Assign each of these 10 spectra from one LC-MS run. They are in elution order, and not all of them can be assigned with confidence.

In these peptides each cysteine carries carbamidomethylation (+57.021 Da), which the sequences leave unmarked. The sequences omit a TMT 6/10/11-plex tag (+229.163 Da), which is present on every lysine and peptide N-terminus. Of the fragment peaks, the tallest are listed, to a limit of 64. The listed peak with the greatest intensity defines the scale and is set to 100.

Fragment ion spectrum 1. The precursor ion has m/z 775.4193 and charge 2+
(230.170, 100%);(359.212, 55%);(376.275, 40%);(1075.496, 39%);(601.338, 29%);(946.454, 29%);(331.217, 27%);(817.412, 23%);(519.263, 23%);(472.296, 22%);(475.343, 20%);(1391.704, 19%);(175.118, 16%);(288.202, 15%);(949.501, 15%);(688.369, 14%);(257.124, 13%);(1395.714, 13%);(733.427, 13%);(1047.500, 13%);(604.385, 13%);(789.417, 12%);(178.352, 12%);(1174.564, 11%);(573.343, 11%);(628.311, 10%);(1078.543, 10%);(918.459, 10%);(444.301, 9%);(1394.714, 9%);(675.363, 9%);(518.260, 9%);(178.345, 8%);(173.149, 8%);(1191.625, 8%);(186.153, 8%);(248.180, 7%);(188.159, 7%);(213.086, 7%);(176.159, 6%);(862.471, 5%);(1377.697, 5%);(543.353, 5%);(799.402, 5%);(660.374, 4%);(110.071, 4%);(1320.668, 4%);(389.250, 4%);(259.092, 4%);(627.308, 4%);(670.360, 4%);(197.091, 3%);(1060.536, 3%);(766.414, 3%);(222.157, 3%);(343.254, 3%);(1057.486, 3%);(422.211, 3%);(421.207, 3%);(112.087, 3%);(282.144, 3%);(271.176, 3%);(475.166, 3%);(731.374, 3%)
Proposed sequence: ELESEEEVK - very strong, 99%
Explained intensity: 68% | Measured neutral mass: 1548.824 Da | Order not fixed by the main ion series: none
Ion assignments:
cleaved tag: 230.17
int(EE): 259.09
a1: 331.22
b1: 359.21
y1: 376.28
a2: 444.30
b2: 472.30
int(ESEE): 475.17
y2: 475.34
a3: 573.34
b3: 601.34
y3: 604.39
a4: 660.37
b4-H2O: 670.36
b4: 688.37
y4: 733.43
prec-H2O²⁺: 766.41
a5: 789.42
b5-H2O: 799.40
b5: 817.41
y5: 862.47
a6: 918.46
b6: 946.45
y6: 949.50
a7: 1047.50
b7-H2O: 1057.49
y7-H2O: 1060.54
b7: 1075.50
y7: 1078.54
b8: 1174.56
y8: 1191.63

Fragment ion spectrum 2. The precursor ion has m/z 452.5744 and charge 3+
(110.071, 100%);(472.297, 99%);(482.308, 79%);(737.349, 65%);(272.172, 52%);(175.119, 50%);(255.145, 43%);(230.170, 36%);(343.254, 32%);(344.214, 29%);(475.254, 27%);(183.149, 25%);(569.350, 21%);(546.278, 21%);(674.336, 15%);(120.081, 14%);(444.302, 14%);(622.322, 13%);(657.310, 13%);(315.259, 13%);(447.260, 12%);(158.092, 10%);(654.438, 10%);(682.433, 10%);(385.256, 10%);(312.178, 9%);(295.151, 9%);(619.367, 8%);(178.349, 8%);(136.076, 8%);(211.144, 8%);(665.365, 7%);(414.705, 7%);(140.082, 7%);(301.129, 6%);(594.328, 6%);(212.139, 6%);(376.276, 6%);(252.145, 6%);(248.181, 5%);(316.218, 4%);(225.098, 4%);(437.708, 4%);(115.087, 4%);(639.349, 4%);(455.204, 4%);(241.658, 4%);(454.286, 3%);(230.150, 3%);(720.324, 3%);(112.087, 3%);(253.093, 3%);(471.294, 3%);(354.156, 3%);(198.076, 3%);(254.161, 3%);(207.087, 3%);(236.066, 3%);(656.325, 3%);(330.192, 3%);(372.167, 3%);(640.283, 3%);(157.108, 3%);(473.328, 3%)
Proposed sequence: NMFDHPIPR - very strong, 99%
Explained intensity: 62% | Measured neutral mass: 1354.701 Da | Order not fixed by the main ion series: none
Ion assignments:
Imm-H: 110.07
Imm-R-NH3: 112.09
Imm-F: 120.08
y1-H2O: 157.11
y1-NH3: 158.09
y1: 175.12
int(PI-CO): 183.15
int(PI): 211.14
int(DH-CO): 225.10
cleaved tag: 230.17
y4²⁺: 241.66
int(DH): 253.09
y2-H2O: 254.16
y2-NH3: 255.15
y2: 272.17
a1: 316.22
b1: 344.21
y3: 385.26
b5²⁺: 437.71
a2: 447.26
b2: 475.25
y4: 482.31
a3: 594.33
y5: 619.37
b3: 622.32
b4-NH3: 720.32
b4: 737.35

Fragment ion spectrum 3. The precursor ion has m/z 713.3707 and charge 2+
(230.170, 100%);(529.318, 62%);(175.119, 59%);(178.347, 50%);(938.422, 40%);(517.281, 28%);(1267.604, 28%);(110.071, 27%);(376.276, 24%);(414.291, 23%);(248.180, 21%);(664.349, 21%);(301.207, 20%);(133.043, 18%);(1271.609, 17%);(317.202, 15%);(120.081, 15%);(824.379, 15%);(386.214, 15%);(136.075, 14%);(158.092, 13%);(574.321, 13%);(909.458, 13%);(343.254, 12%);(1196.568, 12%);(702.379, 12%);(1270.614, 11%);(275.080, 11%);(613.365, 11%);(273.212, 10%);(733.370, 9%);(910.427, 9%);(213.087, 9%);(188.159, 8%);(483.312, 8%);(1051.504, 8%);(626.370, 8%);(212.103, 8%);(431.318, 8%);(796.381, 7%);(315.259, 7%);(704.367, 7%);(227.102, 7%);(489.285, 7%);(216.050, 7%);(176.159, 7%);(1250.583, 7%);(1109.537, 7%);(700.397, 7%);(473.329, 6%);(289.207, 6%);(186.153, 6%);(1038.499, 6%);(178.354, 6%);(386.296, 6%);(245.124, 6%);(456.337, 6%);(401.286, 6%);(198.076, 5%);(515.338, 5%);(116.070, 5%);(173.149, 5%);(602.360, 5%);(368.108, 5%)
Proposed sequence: SAEFCNILSR - very strong, 99%
Explained intensity: 42% | Measured neutral mass: 1424.727 Da | Order not fixed by the main ion series: L8-S9
Ion assignments:
Imm-F: 120.08
Imm-C(cam): 133.04
y1-NH3: 158.09
y1: 175.12
cleaved tag: 230.17
y2-NH3: 245.12
a1: 289.21
b1: 317.20
a3: 489.29
b3: 517.28
y5: 602.36
b4: 664.35
prec-H2O²⁺: 704.37
a5: 796.38
b5: 824.38
y7: 909.46
a6: 910.43
b6: 938.42
y8: 1038.50
b7: 1051.50
y9: 1109.54

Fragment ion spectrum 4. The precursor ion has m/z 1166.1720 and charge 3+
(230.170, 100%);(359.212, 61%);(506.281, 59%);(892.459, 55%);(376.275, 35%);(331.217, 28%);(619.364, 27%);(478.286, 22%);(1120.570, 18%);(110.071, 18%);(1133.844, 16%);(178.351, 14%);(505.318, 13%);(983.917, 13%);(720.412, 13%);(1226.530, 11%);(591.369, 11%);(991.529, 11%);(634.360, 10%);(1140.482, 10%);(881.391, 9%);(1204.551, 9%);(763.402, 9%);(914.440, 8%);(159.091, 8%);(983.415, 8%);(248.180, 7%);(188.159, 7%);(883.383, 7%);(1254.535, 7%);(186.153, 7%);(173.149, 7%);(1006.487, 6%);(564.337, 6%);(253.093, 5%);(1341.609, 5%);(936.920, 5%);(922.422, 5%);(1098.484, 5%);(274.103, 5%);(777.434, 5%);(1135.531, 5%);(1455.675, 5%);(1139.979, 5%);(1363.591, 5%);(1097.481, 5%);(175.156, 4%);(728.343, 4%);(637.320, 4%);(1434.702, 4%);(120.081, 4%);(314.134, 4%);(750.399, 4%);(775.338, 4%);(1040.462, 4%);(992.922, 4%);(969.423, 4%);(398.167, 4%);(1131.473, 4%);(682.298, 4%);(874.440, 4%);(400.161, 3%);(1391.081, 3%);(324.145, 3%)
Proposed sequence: EFMEDSAGEGATEFHDYEGGGIGEGEGMK as its M+2 isotope - moderate, 75%
Measured neutral mass: 3495.494 Da (M+2 peak)
Ion assignments:
Imm-H: 110.07
Imm-F: 120.08
cleaved tag: 230.17
int(DSA): 274.10
a1: 331.22
b1: 359.21
y1: 376.28
int(FHD): 400.16
a2: 478.29
b2: 506.28
y3: 564.34
b3: 637.32
y5: 750.40
b5: 881.39
y19-NH3²⁺: 1098.48

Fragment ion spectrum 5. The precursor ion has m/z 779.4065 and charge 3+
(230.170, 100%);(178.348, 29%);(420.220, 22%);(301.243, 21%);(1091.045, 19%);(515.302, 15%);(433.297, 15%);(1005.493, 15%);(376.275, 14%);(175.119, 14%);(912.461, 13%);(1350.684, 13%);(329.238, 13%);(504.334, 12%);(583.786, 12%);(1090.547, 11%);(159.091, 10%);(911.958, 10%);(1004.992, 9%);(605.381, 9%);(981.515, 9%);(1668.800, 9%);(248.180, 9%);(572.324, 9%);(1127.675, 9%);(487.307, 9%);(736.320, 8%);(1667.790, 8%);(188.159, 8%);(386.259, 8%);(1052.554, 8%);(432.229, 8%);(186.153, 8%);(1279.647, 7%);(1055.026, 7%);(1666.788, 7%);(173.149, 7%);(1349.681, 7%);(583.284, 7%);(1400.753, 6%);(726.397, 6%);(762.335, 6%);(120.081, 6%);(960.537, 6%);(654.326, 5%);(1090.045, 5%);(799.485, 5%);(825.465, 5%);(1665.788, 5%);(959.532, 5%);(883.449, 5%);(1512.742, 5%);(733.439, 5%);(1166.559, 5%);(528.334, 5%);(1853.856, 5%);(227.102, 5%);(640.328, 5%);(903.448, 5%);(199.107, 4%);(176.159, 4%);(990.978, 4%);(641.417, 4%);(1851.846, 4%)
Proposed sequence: VGEGPGVCWLAPEQTAGK + a sodium ion in place of a proton (+21.982 Da) (site open) - strong, 90%
Measured neutral mass: 2335.198 Da
Ion assignments:
Imm-W: 159.09
cleaved tag: 230.17
a1: 301.24
b1: 329.24
y1: 376.28
b2: 386.26
y2: 433.30
a3: 487.31
y3: 504.33
b3: 515.30
b4: 572.32
y4: 605.38
b6: 726.40
y5: 733.44
b7: 825.47
y7: 981.52
y8: 1052.55

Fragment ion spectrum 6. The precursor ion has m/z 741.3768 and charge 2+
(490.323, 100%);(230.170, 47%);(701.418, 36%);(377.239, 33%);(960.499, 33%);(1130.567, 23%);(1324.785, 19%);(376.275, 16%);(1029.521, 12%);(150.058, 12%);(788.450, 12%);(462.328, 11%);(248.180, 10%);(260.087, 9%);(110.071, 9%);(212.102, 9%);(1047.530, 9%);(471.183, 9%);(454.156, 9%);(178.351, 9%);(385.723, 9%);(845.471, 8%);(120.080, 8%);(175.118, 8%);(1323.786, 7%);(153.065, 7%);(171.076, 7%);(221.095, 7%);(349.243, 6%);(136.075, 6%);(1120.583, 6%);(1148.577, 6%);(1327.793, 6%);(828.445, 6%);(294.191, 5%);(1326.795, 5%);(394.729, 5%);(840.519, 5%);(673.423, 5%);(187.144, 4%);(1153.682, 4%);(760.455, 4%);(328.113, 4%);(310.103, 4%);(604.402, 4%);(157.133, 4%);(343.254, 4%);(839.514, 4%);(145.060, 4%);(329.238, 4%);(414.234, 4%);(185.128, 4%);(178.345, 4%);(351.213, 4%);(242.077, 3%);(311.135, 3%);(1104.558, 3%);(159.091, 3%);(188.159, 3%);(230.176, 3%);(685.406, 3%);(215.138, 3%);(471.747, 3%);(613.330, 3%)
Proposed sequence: FLPNSGDSTLAM - very strong, 99%
Explained intensity: 68% | Measured neutral mass: 1480.739 Da | Order not fixed by the main ion series: P3-N4
Ion assignments:
Imm-F: 120.08
int(SG): 145.06
y1: 150.06
int(LA-CO): 157.13
int(LA): 185.13
int(TL-CO): 187.14
int(PN): 212.10
int(TL): 215.14
y2: 221.10
cleaved tag: 230.17
int(SGD-H2O): 242.08
int(SGD): 260.09
a1: 349.24
b1: 377.24
a2: 462.33
int(PNSGD): 471.18
b2: 490.32
a4: 673.42
b4: 701.42
a5: 760.46
b5: 788.45
b6-NH3: 828.45
b6: 845.47
b7: 960.50
b8-H2O: 1029.52
b8: 1047.53
a9: 1120.58
b9-H2O: 1130.57
b9: 1148.58

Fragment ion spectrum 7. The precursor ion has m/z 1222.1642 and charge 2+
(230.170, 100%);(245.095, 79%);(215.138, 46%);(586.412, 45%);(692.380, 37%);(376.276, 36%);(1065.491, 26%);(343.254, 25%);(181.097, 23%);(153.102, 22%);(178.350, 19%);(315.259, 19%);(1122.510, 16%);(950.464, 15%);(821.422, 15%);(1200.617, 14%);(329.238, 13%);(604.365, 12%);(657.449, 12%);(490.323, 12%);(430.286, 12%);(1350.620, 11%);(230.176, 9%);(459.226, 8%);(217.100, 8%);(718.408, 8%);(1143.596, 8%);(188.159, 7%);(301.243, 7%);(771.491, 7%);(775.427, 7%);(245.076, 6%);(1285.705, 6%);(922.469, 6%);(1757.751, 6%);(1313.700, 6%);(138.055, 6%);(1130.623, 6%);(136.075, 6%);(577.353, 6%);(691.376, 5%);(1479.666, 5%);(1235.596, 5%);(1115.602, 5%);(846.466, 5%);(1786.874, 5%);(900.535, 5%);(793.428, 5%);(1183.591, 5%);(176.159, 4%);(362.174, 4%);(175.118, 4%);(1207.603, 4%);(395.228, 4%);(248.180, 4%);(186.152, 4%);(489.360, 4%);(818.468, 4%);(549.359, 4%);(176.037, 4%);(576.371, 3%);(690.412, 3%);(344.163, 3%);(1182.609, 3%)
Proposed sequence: IFNNGAD(-18.01)LSGITEENAPLK - moderate, 75% / IFNNGADLS(-18.01)GITEENAPLK - very weak, 15%
Too few site-determining ions to place the modification firmly.
Measured neutral mass: 2442.314 Da
Ion assignments for the first candidate:
cleaved tag: 230.17
a1: 315.26
b1: 343.25
y1: 376.28
y2: 489.36
b2: 490.32
a3: 576.37
y3: 586.41
b3: 604.37
y4: 657.45
a4: 690.41
b4: 718.41
y5: 771.49
b5: 775.43
a6: 818.47
b6: 846.47
y6: 900.54
a9: 1115.60
y8: 1130.62
b9: 1143.60
b10-H2O: 1182.61
b10-NH3: 1183.59
b10: 1200.62
a11: 1285.71
b11: 1313.70
b15: 1786.87

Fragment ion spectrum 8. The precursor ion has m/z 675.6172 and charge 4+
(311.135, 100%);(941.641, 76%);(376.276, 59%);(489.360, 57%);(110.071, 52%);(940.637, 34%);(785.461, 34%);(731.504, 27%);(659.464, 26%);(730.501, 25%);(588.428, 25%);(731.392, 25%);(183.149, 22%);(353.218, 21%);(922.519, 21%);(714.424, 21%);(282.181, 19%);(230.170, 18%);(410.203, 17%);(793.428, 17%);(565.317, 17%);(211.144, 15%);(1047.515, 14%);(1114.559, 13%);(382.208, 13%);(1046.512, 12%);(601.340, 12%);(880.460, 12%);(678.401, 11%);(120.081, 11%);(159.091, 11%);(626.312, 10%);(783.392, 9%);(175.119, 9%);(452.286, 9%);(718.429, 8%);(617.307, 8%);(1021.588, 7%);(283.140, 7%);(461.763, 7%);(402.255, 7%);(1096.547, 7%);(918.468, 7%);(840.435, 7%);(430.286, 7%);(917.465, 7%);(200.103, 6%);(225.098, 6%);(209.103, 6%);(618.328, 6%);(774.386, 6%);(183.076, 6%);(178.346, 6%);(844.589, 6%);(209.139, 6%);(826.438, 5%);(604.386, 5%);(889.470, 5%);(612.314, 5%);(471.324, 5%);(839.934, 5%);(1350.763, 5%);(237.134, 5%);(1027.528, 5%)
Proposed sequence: ATYLN(+0.98)SFSHVGTGIVHAINNVVR - very strong, 99%
Explained intensity: 31% | Measured neutral mass: 2698.440 Da | Order not fixed by the main ion series: A1-T2, V10-G13, N19-V22
Ion assignments:
Imm-H: 110.07
Imm-F: 120.08
y1: 175.12
cleaved tag: 230.17
b2: 402.26
y8²⁺: 461.76
b3: 565.32
y5: 601.34
b9-H2O²⁺: 617.31
b9²⁺: 626.31
b4: 678.40
y6: 714.42
b13-H2O²⁺: 774.39
b13²⁺: 783.39
y7: 785.46
b5: 793.43
b14²⁺: 839.93
b14²⁺ isotope: 840.44
b6: 880.46
b15²⁺: 889.47
y8: 922.52
y9: 1021.59
b7: 1027.53
b8-H2O: 1096.55
b8: 1114.56

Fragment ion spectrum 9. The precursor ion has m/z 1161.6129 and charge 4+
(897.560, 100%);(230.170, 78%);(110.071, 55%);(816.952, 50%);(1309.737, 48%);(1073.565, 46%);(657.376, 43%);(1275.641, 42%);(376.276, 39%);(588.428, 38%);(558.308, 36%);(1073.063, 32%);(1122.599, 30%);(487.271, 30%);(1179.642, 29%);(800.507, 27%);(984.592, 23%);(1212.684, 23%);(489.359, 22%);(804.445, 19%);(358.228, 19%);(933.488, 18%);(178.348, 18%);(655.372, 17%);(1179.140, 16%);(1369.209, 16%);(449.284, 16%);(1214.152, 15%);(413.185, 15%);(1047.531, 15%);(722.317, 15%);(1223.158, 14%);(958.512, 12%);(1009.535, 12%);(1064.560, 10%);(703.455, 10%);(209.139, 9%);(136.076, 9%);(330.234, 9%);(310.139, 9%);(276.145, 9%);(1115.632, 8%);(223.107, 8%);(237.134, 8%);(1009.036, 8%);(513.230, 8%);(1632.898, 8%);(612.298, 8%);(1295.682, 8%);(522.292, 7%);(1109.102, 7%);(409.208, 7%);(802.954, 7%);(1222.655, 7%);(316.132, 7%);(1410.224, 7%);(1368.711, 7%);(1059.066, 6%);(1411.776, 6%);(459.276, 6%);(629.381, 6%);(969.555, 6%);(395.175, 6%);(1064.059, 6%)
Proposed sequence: QEAVFENLDKPGETQVISYEM(+15.99)LHVTPPMSPPDVLK as its M+1 isotope - strong, 85% / QEAVFENLDKPGETQVISYEMLH(+15.99)VTPPMSPPDVLK as its M+1 isotope - very weak, 10%
Too few site-determining ions to place the modification firmly.
Explained intensity: 93% | Measured neutral mass: 4642.422 Da (M+1 peak) | Order not fixed by the main ion series: L8-D9, P11-E13, Y19-E20, M21-T25
Ion assignments for the first candidate:
Imm-H: 110.07
Imm-Y: 136.08
int(HV-CO): 209.14
cleaved tag: 230.17
int(HV): 237.13
int(PPD): 310.14
int(PMS): 316.13
a1: 330.23
b1: 358.23
y1: 376.28
int(PPDV): 409.21
int(PPMS): 413.19
y6²⁺: 449.28
a2: 459.28
b2: 487.27
y2: 489.36
int(PGETQ): 513.23
int(PPDVL): 522.29
b3: 558.31
y3: 588.43
int(PGETQV): 612.30
a4: 629.38
y10²⁺: 655.37
b4: 657.38
y4: 703.46
y5: 800.51
b5: 804.45
b10²⁺: 816.95
y6: 897.56
b6: 933.49
b13²⁺: 958.51
y7: 984.59
b14²⁺: 1009.04
y16-H2O²⁺: 1009.54
b7: 1047.53
b15-H2O²⁺: 1064.06
b15-NH3²⁺: 1064.56
b15²⁺: 1073.06
b15²⁺ isotope: 1073.57
y8: 1115.63
b16²⁺: 1122.60
b17²⁺: 1179.14
b17²⁺ isotope: 1179.64
y9: 1212.68
b18-NH3²⁺: 1214.15
b18²⁺: 1222.66
b18²⁺ isotope: 1223.16
b9: 1275.64
b19-NH3²⁺: 1295.68
y10: 1309.74
b20²⁺: 1368.71
b20²⁺ isotope: 1369.21
b10: 1632.90

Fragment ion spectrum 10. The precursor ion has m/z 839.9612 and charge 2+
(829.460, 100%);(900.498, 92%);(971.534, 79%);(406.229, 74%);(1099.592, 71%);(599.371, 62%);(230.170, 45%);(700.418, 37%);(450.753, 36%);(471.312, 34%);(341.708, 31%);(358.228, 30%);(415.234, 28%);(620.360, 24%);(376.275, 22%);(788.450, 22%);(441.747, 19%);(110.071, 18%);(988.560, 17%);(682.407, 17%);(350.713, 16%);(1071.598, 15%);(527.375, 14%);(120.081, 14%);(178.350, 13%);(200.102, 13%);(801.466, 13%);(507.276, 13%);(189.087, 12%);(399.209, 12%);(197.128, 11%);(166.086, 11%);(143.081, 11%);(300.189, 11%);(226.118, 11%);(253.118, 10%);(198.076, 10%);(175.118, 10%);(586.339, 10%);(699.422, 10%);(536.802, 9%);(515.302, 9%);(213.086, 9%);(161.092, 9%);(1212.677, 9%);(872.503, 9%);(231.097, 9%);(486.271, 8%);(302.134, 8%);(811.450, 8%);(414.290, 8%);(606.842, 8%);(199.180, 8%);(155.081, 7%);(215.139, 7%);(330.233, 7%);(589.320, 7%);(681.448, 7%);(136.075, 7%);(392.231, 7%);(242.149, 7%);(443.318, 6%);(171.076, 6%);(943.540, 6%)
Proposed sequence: QIQTEAAQLLTSF - very strong, 99%
Explained intensity: 61% | Measured neutral mass: 1677.908 Da | Order not fixed by the main ion series: L10-T11
Ion assignments:
Imm-F: 120.08
int(AA): 143.08
int(TS-CO): 161.09
y1: 166.09
int(TS-H2O): 171.08
int(TS): 189.09
int(LT-H2O): 197.13
int(AQ): 200.10
int(TE-H2O): 213.09
int(LT): 215.14
cleaved tag: 230.17
int(TE): 231.10
int(IQ): 242.15
y2: 253.12
int(TEA): 302.13
a1: 330.23
b1: 358.23
a2: 443.32
b2: 471.31
b3: 599.37
b4-H2O: 682.41
b4: 700.42
a5: 801.47
b5-H2O: 811.45
b5: 829.46
a6: 872.50
b6: 900.50
a7: 943.54
b7: 971.53
a8: 1071.60
b8: 1099.59
b9: 1212.68

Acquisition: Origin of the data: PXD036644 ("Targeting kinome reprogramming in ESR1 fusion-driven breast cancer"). Species listed for the study: Homo sapiens and Mus musculus. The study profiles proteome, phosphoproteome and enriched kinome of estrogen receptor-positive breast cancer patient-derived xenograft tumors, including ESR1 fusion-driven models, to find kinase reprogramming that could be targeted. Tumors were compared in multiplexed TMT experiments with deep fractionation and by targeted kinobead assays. Cryo-pulverized tumors lysed in 8M urea, LysC/trypsin digested, TMT11 labelled, high-pH RP fractionated (96 to 25 fractions); Fe-NTA phosphopeptide enrichment; Easy-nLC 1200 with Orbitrap Fusion Lumos, HCD. Experimental condition: material: patient-derived xenograft tumor; clinical group: ER-positive breast cancer; fraction: 04. Protease: trypsin. The experiment used HCD for fragmentation.